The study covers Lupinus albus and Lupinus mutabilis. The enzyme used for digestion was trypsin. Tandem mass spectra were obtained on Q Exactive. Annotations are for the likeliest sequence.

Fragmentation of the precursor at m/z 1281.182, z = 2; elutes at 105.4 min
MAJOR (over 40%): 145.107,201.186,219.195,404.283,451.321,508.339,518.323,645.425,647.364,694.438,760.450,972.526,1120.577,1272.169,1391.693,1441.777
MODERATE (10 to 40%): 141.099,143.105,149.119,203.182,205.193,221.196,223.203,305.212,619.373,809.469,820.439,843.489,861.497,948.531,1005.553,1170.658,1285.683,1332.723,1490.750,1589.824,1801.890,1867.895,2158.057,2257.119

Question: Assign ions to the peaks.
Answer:
| m/z | ion |
|---|---|
| 451.32 | y1 |
| 508.34 | y2 |
| 694.44 | y4 |
| 809.47 | y5 |
| 972.53 | y6 |
| 1170.66 | y8 |
| 1285.68 | y9 |
| 1441.78 | y11 |
| 1801.89 | y15 |
| 2158.06 | y18 |
| 404.28 | b1 |
| 518.32 | b2 |
| 647.36 | b3 |
| 760.45 | b4 |
| 861.50 | b5 |
| 948.53 | b6 |
| 1005.55 | b7 |
| 1120.58 | b8 |
| 1391.69 | b11 |
| 1490.75 | b12 |
| 1589.82 | b13 |
| 1867.90 | b15 |
| 843.49 | b5-H2O |
| 619.37 | a3 |
| 1272.17 | p-H2O++ |
| 305.21 | tag ion |

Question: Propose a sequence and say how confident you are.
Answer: [iTRAQ8plex]-VNEITSGN[Deamidated]GVDVVYDSVGK[iTRAQ8plex] - confident